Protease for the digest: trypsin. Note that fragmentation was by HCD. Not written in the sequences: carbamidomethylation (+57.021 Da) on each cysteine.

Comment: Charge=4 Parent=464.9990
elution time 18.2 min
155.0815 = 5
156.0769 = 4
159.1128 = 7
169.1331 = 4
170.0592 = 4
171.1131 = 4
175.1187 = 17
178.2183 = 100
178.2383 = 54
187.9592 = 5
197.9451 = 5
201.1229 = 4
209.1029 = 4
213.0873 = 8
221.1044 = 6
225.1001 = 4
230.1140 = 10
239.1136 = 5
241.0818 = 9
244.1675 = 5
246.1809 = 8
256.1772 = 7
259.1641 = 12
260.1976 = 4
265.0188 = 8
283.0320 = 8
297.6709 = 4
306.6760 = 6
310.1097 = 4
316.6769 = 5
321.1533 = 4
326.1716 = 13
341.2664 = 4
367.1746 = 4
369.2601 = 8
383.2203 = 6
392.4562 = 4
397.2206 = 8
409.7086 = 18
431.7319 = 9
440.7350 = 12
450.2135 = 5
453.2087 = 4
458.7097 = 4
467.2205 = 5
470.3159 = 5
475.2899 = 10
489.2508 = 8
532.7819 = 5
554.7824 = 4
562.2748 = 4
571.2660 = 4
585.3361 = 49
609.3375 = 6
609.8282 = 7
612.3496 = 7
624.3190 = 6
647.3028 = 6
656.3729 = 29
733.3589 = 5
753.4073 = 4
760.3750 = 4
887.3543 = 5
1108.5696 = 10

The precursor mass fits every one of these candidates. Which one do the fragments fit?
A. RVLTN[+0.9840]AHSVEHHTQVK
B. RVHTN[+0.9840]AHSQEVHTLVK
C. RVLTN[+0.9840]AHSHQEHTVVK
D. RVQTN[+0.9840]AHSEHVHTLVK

Candidate A: RVLTN[+0.9840]AHSVEHHTQVK.

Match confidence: 0.99
Ions assigned:
585.3361: b5
656.3729: b6
440.7350: b8^2+
475.2899: y4
1108.5696: b10
431.7319: b8-H2O^2+
397.2206: b7^2+
246.1809: y2
369.2601: b3
256.1772: b2
612.3496: y5
306.6760: y5^2+
733.3589: b13-H2O^2+
532.7819: y9^2+
470.3159: b4
367.1746: int. HTQ
554.7824: b10^2+
341.2664: a3
297.6709: y5-H2O^2+
453.2087: int. HSVE